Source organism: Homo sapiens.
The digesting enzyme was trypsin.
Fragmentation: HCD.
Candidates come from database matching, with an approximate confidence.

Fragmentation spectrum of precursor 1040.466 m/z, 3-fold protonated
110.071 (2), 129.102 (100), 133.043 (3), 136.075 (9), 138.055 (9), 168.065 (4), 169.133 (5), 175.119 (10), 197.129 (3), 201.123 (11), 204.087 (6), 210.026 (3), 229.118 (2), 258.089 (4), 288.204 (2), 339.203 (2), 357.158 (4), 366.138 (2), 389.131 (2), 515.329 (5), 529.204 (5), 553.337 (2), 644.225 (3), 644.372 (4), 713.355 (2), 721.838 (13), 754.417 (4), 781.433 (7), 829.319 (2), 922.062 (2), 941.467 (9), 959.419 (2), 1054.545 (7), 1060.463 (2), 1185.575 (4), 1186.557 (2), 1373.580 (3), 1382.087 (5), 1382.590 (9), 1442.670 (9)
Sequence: DLKPVC[Carbamidomethyl]GDDGQTYNNPC[Carbamidomethyl]MLC[Carbamidomethyl]HENLIR, probability 99%
Elemental formula: C128H203N39O44S4
Calculated mass: 3118.3729 Da
Backbone bonds with an ion: 14 of 25
Protein: Serine protease inhibitor Kazal-type 5 (SPINK5, Q9NQ38)
Position in protein: 1009-1034
Measured neutral mass: 3118.376 Da
Residues whose order the peaks leave open: D1-L2, P4-V5, G7-D9, G10-N15, P16-C17, N23-L24
Fragment annotation: imm H (110.071) | imm C(cam) (133.043) | imm Y (136.075) | y1 (175.119) | a2 (201.123) | b2 (229.118) | y2 (288.204) | b3-H2O (339.203) | int. PVC[Carbamidomethyl] (357.158) | int. PC[Carbamidomethyl]M (389.131) | y4 (515.329) | int. PVC[Carbamidomethyl]GD (529.204) | b5 (553.337) | y5 (644.372) | b6 (713.355) | y11++ (721.838) | y6 (781.433) | y7 (941.467) | y15-NH3++ (959.419) | y8 (1054.545) | y17++ (1060.463) | y9 (1185.575) | y23-NH3++ (1373.580) | y23++ (1382.087) | y23++ iso1 (1382.590) | y11 (1442.670)